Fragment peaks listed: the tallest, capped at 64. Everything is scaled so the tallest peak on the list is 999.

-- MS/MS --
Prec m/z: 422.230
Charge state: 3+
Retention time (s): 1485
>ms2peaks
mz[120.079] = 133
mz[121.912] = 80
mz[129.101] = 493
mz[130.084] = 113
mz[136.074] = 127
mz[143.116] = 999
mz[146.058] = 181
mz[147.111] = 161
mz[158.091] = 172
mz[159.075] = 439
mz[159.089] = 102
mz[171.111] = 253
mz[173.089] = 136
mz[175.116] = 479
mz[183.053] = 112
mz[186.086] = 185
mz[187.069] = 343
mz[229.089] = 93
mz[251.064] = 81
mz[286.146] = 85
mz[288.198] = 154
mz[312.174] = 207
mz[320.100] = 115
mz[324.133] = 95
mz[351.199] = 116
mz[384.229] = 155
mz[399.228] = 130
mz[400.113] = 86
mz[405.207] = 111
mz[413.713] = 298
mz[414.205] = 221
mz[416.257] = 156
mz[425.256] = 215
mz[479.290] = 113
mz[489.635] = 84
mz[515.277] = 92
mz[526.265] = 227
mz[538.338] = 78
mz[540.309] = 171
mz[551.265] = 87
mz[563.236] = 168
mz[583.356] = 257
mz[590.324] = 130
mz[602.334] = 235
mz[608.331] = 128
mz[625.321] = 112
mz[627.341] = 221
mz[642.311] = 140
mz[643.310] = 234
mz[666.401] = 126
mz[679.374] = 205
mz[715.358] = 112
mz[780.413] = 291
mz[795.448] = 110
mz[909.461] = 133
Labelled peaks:
143.116: a2
175.116: y1
171.111: b2
425.256: y3
312.174: y2
158.091: y1-NH3
666.401: y5
795.448: y6
538.338: y4
Peptide: VANNAEQIIHR
Conf.: 99%
Modified residues: none; Elemental formula: C53H89N19O17; Share of listed intensity explained: 26%

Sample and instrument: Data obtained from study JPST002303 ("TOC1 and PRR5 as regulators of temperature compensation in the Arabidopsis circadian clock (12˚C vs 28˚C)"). Organism(s): Arabidopsis thaliana. enzyme=trypsin. Setup: Orbitrap Exploris 480, HCD.